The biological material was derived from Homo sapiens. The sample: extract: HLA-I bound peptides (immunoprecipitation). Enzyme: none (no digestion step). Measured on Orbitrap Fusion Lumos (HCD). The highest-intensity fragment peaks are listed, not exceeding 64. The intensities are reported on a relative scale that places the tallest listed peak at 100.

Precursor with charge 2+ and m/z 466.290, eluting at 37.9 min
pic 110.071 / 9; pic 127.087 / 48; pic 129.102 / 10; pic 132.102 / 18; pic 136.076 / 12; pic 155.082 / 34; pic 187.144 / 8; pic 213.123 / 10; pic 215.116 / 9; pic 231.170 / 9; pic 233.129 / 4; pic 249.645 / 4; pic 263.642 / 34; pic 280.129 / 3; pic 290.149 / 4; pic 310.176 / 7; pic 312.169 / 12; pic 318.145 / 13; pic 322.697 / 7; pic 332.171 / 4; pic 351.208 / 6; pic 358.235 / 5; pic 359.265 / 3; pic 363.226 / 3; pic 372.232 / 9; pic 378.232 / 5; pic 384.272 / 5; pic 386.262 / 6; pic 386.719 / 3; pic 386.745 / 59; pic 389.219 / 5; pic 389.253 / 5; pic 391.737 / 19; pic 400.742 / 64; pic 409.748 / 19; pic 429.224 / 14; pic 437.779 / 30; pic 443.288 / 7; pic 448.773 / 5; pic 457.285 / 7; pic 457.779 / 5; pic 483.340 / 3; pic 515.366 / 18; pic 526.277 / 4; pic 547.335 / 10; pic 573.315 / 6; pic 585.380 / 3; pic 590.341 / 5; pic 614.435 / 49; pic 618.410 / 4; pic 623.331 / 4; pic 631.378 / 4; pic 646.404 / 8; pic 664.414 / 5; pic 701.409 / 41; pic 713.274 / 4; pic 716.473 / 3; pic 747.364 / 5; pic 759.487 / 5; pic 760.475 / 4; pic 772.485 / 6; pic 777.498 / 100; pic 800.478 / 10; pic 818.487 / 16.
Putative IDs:
1. GPYVRKVL (99%)
Mods: none; Share of listed intensity explained: 62%; Protein: Phosphoglucomutase-like protein 5 (PGM5, Q15124); Observed mass: 930.565 Da
Matched peaks: a2 = 127.087 | y1 = 132.102 | imm Y = 136.076 | b2 = 155.082 | y2 = 231.170 | a3 = 290.149 | b3 = 318.145 | b6^2 = 351.208 | y3 = 359.265 | internal-VRK = 384.272 | y6^2 = 389.253 | b7-18^2 = 391.737 | b7^2 = 400.742 | y7^2 = 437.779 | p-18^2 = 457.285 | p-17^2 = 457.779 | internal-VRKV = 483.340 | y4 = 515.366 | internal-YVRK = 547.335 | b5 = 573.315 | y5 = 614.435 | b6 = 701.409 | y6-17 = 760.475 | a7 = 772.485 | y6 = 777.498 | b7 = 800.478